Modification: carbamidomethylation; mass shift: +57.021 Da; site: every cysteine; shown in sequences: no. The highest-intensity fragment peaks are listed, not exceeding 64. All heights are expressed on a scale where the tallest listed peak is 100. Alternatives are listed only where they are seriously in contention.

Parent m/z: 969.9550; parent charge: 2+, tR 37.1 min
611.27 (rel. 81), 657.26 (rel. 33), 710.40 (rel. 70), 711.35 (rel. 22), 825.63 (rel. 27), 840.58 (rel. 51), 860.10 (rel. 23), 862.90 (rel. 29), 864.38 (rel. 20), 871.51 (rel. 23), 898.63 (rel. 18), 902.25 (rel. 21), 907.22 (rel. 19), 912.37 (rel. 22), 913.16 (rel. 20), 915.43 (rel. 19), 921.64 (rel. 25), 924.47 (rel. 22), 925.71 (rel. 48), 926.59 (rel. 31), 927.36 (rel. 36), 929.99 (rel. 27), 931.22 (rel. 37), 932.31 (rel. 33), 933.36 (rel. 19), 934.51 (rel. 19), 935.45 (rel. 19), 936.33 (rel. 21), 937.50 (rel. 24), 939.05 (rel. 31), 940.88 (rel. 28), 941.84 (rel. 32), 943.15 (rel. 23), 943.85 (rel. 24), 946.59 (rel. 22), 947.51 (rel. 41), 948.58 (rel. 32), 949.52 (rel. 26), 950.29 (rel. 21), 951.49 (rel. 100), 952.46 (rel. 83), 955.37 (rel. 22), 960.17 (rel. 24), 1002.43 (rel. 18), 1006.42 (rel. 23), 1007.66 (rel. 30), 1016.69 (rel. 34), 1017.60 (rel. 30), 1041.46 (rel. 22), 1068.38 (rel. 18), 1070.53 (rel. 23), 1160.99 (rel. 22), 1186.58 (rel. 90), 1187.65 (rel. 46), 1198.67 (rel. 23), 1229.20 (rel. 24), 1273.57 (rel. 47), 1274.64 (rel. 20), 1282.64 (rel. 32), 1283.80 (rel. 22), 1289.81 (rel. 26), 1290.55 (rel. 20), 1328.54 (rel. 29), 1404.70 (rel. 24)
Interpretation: SGDFQMSPYTDVPKNPR
Assignment confidence: firm, 99%
Elemental formula: C84H127N23O28S
Theoretical neutral mass: 1937.8942 Da
Precursor error: +0.7 ppm
Bond coverage: 6 of 16
Protein match: Protein HEG homolog 1 (Heg1, E9Q7X6)
Protein positions: 1243-1259
Explained peaks:
611.27 → y5
710.40 → y6
1186.58 → y10
1273.57 → y11
1404.70 → y12
840.58 → y14²⁺
1328.54 → b12
711.35 → y6 M+1
1187.65 → y10 M+1
1274.64 → y11 M+1

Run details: Biological source: Mus musculus. The study examines how deleting PERK changes the proteome of pulmonary artery smooth muscle cells carrying a BMPR2 mutation under hypoxia. Cells with conditional PERK knockout are compared with PERK-intact cells, all under hypoxia. Conditions of this sample: material: pulmonary artery smooth muscle cells; treatment: hypoxia. Digestion protease: trypsin. The data come from Orbitrap Fusion ETD. MS2 resolution: low (0.5 m/z tolerance).